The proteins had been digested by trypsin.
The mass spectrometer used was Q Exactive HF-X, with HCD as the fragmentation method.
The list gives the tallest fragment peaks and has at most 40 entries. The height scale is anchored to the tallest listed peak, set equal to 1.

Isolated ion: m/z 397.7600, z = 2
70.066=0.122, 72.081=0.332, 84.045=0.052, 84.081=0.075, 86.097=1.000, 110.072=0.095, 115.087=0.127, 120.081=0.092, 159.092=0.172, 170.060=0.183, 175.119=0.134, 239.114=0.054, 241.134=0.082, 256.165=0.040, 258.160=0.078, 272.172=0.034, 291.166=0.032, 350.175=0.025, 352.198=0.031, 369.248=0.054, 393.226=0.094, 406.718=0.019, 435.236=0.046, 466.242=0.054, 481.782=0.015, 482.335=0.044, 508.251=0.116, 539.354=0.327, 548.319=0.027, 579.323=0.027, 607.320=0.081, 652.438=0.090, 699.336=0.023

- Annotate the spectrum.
  86.10: Imm-L/I
115.09: a2+
256.17: b3+
369.25: y3+
482.34: y4+
539.35: b6+
652.44: y6+

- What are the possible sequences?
  1. AALGILAR[Label:13C(6)15N(4)]: 0.99